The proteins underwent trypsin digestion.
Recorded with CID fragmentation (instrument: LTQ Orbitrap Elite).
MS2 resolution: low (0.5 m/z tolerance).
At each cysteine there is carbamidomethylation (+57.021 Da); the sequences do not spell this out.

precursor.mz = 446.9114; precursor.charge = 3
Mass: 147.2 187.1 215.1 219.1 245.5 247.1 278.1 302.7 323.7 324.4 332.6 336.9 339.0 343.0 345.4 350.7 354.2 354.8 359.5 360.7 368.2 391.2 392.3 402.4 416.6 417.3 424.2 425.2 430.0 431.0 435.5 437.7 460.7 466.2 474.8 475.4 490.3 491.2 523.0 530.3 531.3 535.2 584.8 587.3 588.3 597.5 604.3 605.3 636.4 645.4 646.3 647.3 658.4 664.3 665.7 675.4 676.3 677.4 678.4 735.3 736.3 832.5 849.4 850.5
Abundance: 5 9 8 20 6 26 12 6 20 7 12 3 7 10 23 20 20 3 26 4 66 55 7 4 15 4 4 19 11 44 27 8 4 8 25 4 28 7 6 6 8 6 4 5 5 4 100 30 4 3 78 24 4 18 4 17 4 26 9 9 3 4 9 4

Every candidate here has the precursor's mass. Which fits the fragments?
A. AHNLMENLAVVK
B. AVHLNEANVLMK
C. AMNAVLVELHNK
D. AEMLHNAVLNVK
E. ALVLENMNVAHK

B
For the b and y ions, the match counts are 4 for A, 19 for B, 1 for C, 4 for D and 2 for E.

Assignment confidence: firm, 99%
Ion assignments: [(147.2, "y1"), (278.1, "y2"), (302.7, "y5++"), (323.7, "b6-H2O++"), (332.6, "b6++"), (368.2, "b7++"), (391.2, "y3"), (392.3, "y3 iso1"), (425.2, "b8++"), (474.8, "b9++"), (490.3, "y4"), (491.2, "y4 iso1"), (531.3, "b10++"), (535.2, "b5"), (584.8, "y10++"), (587.3, "y5-NH3"), (604.3, "y5"), (605.3, "y5 iso1"), (646.3, "b6-H2O"), (647.3, "b6-H2O iso1"), (664.3, "b6"), (675.4, "y6"), (676.3, "y6 iso1"), (735.3, "b7"), (736.3, "b7 iso1"), (849.4, "b8"), (850.5, "b8 iso1")]